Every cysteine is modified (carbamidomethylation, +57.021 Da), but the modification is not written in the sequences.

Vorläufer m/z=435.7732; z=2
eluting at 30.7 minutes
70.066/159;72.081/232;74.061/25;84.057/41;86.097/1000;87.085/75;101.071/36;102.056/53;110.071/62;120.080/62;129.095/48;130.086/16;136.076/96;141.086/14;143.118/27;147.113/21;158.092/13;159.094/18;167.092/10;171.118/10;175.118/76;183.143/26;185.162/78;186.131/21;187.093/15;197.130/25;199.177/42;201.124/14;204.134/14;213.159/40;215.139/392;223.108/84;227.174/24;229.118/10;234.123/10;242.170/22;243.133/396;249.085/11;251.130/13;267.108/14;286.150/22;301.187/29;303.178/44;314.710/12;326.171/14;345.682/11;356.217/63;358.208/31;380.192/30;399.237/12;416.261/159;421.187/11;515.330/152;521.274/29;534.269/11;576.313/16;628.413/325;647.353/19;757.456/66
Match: LELVIQR
Confidence: 0.99
Modified residues: none | Molecular formula: C39H71N11O11 | Precursor mass error: -1.8 ppm | Explained intensity: 72% | Bonds covered: 6 of 6
Peaks accounted for: 72.08: imm. V, 86.10: imm. L/I, 101.07: imm. Q, 102.06: imm. E, 158.09: y1-NH3, 175.12: y1, 185.16: int LV-CO, 213.16: int LV, 215.14: a2, 243.13: b2, 286.15: y2-NH3, 303.18: y2, 314.71: y5++, 356.22: b3, 399.24: y3-NH3, 416.26: y3, 515.33: y4, 628.41: y5, 757.46: y6

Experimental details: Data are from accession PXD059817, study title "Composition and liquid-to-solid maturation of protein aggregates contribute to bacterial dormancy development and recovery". Derived from Escherichia coli. Cells lysed by homogenizer and sonication; aggregate pellet washed with Triton X-100/deoxycholate, solubilized in 8 M urea, reduced, alkylated, trypsin digested, C18 cleaned; nano-LC C18 reverse phase, Q Exactive HF positive mode DDA top 10. Conditions of this sample: material: cells; extract: insoluble protein aggregates (detergent-washed pellet). Digest: trypsin. The instrument used was Q Exactive HF.